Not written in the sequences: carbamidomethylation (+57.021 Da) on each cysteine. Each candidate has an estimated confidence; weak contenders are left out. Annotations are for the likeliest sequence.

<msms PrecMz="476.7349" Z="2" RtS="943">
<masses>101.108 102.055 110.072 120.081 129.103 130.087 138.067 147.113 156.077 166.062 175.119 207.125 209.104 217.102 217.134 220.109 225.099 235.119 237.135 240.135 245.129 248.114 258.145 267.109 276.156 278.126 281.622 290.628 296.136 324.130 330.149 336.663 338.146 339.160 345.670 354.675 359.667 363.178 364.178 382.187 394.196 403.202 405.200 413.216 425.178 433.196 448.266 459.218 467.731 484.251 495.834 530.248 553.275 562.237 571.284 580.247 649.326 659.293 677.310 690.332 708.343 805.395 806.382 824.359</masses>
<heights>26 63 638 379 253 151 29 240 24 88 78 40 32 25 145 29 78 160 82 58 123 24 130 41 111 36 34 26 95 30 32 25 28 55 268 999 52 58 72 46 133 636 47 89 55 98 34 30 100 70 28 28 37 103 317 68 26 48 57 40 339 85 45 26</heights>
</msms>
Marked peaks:
* 147.113 = y_1
* 276.156 = y_2
* 413.216 = y_3
* 484.251 = y_4
* 571.284 = y_5
* 708.343 = y_6
* 354.675 = y_6 2+
* 805.395 = y_7
* 403.202 = y_7 2+
* 245.129 = b_2
* 382.187 = b_3
* 677.310 = b_6
* 339.160 = b_6 2+
* 129.103 = y_1-H2O
* 130.087 = y_1-NH3
* 258.145 = y_2-H2O
* 553.275 = y_5-H2O
* 690.332 = y_6-H2O
* 345.670 = y_6-H2O 2+
* 394.196 = y_7-H2O 2+
* 364.178 = b_3-H2O
* 217.134 = a_2
* 467.731 = precursor-H2O 2+
* 207.125 = int PH-CO
* 209.104 = int AH
* 225.099 = int HS
* 235.119 = int PH
* 267.109 = int HQ[+0.9840]
* 278.126 = int HSA-H2O
* 296.136 = int HSA
* 338.146 = int AHQ[+0.9840]
* 425.178 = int SAHQ[+0.9840]
* 433.196 = int HSAH
* 530.248 = int PHSAH
* 659.293 = int PHSAHQ[+0.9840]
* 101.108 = immonium K
* 110.072 = immonium H
* 120.081 = immonium F
Top candidate: FPHSAHQ[+0.9840]K, probability 0.99
Modifications: deamidation on Q7 | Molecular formula: C43H61N13O12 | Mass error: -1.1 ppm | Share of listed intensity explained: 84% | Cleavages seen: 7 of 7 | Protein match: Large ribosomal subunit protein eL14 (RPL14, P50914) | Protein's organism: Homo sapiens | Order not shown by the fragments: none

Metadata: Organism of origin: Homo sapiens. Experimental condition: material: cells; extract: HLA class I bound peptides (immunoprecipitation); fraction: SCX fraction 3. For these spectra the fragmentation method was HCD.